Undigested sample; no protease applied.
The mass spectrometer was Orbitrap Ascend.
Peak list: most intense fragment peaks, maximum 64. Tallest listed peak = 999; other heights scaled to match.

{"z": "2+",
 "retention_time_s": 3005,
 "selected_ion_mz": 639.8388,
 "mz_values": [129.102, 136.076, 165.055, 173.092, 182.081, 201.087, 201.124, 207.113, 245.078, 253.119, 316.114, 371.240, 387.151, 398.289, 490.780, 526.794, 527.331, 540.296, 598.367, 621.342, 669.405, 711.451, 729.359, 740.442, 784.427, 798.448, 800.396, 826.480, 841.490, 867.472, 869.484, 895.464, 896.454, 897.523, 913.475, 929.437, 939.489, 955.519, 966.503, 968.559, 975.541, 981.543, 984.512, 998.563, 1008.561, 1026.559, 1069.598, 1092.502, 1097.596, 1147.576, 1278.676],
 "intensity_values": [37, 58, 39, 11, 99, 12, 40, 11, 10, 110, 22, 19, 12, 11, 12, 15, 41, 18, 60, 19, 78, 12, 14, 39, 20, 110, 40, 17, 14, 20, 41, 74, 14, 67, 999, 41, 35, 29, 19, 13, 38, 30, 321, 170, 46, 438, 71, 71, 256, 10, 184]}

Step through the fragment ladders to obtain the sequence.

The precursor's neutral mass is 1277.663 Da, given m/z 639.8388 and charge 2+.

b ladder (N-terminus first), start = proton (1.007):
b ion 398.289: +397.282 = a gap (residues unknown)
b ion 527.331: +129.042 = E
b ion 598.367: +71.036 = A
b ion 669.405: +71.038 = A
b ion 798.448: +129.043 = E
b ion 913.475: +115.027 = D
b ion 1026.559: +113.084 = L/I
b ion 1097.596: +71.037 = A
The gap from the last b ion to the whole peptide (MH+, less water) is 163.06, which corresponds to Y

Reading, N- to C-terminus: {397.282}EAAEDLAY (unresolved stretches are given as masses). Read L as L or I.

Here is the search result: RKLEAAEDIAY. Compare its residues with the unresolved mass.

RKL accounts for the 397.282 gap (calc. 397.280).
Its calculated mass is 1277.662 Da, and the precursor gives 1277.663.

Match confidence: near certain, 99%
Fragment ions: 182.081 -> y1 +Y; 253.119 -> y2 +A; 398.289 -> b3 +RKL; 527.331 -> b4 +E; 598.367 -> b5 +A; 669.405 -> b6 +A; 798.448 -> b7 +E; 913.475 -> b8 +D; 1026.559 -> b9 +I; 1097.596 -> b10 +A; 895.464 -> b8-H2O; 896.454 -> b8-NH3; 540.296 -> b10-H2O^2+; 998.563 -> a9; 1069.598 -> a10; 1278.676 -> p; 173.092 -> EA-CO internal; 201.087 -> EA internal; 245.078 -> ED internal; 316.114 -> AED internal; 387.151 -> AAED internal; 136.076 -> immonium Y
Apparently also in the isolation window: GKYEAVERYY, 2+, precursor 639.31. Ions: 729.359 -> y5; 800.396 -> y6; 929.437 -> y7; 1092.502 -> y8